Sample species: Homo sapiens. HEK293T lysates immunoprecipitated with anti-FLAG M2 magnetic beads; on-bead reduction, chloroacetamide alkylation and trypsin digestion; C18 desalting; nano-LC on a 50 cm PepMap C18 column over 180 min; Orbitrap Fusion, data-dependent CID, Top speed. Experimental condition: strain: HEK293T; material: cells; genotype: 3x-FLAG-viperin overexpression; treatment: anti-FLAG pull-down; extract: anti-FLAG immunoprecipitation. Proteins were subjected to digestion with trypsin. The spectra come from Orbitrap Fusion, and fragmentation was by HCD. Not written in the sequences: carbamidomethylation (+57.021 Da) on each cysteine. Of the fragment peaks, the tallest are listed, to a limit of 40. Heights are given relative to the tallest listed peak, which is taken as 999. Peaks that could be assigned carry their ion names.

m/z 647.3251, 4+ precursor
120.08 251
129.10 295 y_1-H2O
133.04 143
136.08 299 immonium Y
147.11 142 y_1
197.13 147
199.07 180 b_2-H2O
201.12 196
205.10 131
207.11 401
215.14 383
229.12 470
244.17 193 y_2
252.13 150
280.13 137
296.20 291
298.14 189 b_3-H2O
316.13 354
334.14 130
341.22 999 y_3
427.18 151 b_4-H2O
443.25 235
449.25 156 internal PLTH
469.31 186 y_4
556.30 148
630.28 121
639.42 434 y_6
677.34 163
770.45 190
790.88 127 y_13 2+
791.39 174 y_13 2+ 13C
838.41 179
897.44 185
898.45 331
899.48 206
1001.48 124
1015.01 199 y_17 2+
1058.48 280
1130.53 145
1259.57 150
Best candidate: ESVELPLTHPEYYEEMGIKPPK
Match probability: 90%
Alternatives: none found
Calculated monoisotopic mass: 2585.2723 Da | Precursor error: -0.4 ppm | Protein: 26S proteasome regulatory subunit 4 (PSMC1, P62191) | Residues: 199-220 | Organism: Homo sapiens | Measured neutral mass: 2585.271 Da